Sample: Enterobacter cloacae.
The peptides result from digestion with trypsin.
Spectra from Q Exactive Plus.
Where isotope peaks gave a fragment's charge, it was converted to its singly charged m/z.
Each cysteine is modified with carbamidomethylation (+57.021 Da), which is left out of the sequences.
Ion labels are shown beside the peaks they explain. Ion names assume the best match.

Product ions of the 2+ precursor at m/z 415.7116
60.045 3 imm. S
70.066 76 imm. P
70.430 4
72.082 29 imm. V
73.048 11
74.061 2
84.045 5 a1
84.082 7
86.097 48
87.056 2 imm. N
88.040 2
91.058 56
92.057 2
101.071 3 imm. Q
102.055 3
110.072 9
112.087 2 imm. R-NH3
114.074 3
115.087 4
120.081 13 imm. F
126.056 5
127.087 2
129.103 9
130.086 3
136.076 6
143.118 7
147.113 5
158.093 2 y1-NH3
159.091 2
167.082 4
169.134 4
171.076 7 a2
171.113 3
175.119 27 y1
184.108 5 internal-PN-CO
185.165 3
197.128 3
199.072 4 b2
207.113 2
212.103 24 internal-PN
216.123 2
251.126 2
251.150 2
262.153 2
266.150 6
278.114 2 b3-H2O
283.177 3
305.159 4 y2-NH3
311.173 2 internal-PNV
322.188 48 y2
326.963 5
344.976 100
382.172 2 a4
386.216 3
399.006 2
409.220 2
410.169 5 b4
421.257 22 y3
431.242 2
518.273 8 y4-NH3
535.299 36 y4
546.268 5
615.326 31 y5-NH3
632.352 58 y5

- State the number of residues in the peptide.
  The peptide is 7 residues long.

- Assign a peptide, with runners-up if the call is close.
  (pyro)-QSPNVFR
Assignment confidence: 99%
Competing matches: n/a